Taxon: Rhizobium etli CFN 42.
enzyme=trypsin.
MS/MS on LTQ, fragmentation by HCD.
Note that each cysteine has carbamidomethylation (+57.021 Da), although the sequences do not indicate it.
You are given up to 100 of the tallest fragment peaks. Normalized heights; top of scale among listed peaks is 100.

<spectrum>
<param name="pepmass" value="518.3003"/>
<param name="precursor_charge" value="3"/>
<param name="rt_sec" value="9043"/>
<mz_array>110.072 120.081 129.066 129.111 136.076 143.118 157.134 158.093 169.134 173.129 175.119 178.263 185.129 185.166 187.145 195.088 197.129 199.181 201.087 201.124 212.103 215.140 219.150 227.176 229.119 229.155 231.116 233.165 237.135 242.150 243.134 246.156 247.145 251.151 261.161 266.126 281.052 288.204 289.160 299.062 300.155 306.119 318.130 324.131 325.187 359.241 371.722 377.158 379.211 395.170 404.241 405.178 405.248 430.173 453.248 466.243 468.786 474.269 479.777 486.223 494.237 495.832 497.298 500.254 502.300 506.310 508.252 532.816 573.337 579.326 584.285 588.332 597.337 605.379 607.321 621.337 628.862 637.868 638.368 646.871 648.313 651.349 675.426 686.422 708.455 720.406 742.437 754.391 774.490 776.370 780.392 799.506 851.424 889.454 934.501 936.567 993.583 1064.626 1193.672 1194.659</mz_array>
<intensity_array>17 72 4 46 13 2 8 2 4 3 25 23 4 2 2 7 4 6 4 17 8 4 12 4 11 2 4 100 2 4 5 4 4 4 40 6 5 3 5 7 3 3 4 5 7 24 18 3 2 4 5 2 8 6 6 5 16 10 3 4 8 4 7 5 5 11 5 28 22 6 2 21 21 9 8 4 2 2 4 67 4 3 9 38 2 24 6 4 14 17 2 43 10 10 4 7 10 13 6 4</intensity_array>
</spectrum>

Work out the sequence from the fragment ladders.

The precursor at m/z 518.3003, charge 3+, has a neutral mass of 1551.879 Da.

y ions, from the C-terminus, starting at water plus a proton (19.018):
y1 175.119: +156.101 = R
y2 246.156: +71.037 = A
y3 359.241: +113.085 = L/I
y4 474.269: +115.028 = D
y5 573.337: +99.068 = V
y6 686.422: +113.085 = L/I
y7 799.506: +113.084 = L/I
y8 936.567: +137.061 = H
y9 993.583: +57.016 = G
y10 1064.626: +71.043 = A
y11 1193.672: +129.046 = E
From the end of the y ladder to the whole peptide (MH+): 359.21 = a gap (residues unknown)

Reading from the N-terminal end, the b series starts at a proton (1.007):
b2 261.161: +260.154 = tentatively F + L/I, order unknown
b? 754.391: +493.230 = a gap (residues unknown)
b? 1194.659: +440.268 = a gap (residues unknown)
How far from the last b ion to MH+ minus water? 340.22 = a gap (residues unknown)

Across the two ladders, b 261.161 to the complement of y 1193.672: 99.06 = V

These steps get as far as [gap 260.154]VEAGHLLVDLAR, leaving the gaps open. Any L could be I.

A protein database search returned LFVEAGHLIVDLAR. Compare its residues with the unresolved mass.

LF weighs 260.152, for the gap of 260.154.
The whole peptide comes to 1551.877 Da, against 1551.879 measured.

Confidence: 99%
Identified fragments: 110.072 -> imm(H) | 120.081 -> imm(F) | 129.066 -> internal-AG | 157.134 -> internal-LA-CO | 158.093 -> y1-NH3 | 175.119 -> y1 | 185.129 -> internal-LA | 195.088 -> internal-GH | 199.181 -> internal-LI-CO | 201.087 -> internal-EA | 201.124 -> internal-VE-CO | 219.150 -> internal-FV-CO | 227.176 -> internal-LI | 229.119 -> internal-VE | 233.165 -> a2 | 246.156 -> y2 | 247.145 -> internal-FV | 251.151 -> internal-HL | 261.161 -> b2 | 266.126 -> internal-AGH | 300.155 -> internal-VEA | 359.241 -> y3 | 379.211 -> internal-AGHL | 395.170 -> internal-EAGH | 468.786 -> y8 2+ | 474.269 -> y4 | 497.298 -> y9 2+ | 532.816 -> y10 2+ | 573.337 -> y5 | 588.332 -> y11-H2O 2+ | 597.337 -> y11 2+ | 637.868 -> y12-H2O 2+ | 646.871 -> y12 2+ | 686.422 -> y6 | 720.406 -> y13 2+ | 754.391 -> b7 | 799.506 -> y7 | 936.567 -> y8 | 993.583 -> y9 | 1064.626 -> y10 | 1193.672 -> y11 | 1194.659 -> b11